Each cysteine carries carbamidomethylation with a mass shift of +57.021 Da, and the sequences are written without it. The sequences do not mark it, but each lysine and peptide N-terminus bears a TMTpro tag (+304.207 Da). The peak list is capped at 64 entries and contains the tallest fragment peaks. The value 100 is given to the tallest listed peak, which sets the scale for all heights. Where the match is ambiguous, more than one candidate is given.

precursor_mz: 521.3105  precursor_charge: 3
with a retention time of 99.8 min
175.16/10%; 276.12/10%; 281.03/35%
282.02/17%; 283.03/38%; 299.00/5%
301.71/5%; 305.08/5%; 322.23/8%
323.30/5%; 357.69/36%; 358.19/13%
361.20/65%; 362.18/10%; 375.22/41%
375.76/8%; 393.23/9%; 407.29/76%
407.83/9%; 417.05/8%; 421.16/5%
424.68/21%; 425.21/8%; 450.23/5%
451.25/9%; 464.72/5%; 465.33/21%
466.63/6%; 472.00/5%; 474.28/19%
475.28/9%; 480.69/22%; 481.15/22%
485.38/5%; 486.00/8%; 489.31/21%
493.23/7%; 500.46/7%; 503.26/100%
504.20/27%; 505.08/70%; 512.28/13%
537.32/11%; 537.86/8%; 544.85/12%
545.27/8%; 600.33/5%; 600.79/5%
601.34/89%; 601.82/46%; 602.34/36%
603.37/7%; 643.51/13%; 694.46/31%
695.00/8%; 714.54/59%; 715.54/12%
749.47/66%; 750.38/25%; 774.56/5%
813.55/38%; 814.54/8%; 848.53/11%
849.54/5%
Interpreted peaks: 175.16 y1 +R; 361.20 y2 +W; 474.28 y3 +L; 602.34 y4 +Q; 301.71 y4^2; 749.47 y5 +F; 375.22 y5^2; 848.53 y6 +V; 424.68 y6^2; 537.32 y9^2 +PGA; 489.31 b2 +AL; 643.51 b4 +PG; 714.54 b5 +A; 357.69 b5^2; 813.55 b6 +V; 407.29 b6^2; 481.15 b7^2 +F; 544.85 b8^2 +Q; 601.34 b9^2 +L; 694.46 b10^2 +W; 362.18 y2 13C; 603.37 y4 13C; 715.54 b5 13C; 750.38 y5 13C; 814.54 b6 13C; 849.54 y6 13C
Candidate peptides:
* ALPGAVFQLWR [99%]
Modified residues: only the fixed ones
Chemical formula: C69[13C]7H117N17[15N]2O16
Calculated mass: 1560.9101 Da
Mass error: -0.3 ppm
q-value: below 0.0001
From protein: SD-repeat containing protein B domain-containing protein (KY5_0206c, A0A291Q152)
Taxon: Streptomyces formicae
Precursor neutral mass: 1560.910 Da
Order not fixed by the main ion series: A1-L2, P3-G4

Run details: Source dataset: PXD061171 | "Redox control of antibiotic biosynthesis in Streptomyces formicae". The origin of the sample is Streptomyces formicae. Conditions of this sample: material: whole-cell biomass; medium: SFM agar; time: 5 days growth. Protein digestion was performed with trypsin. Instrument = Orbitrap Eclipse; fragmentation = CID. Fragment m/z values are accurate only to about 0.5.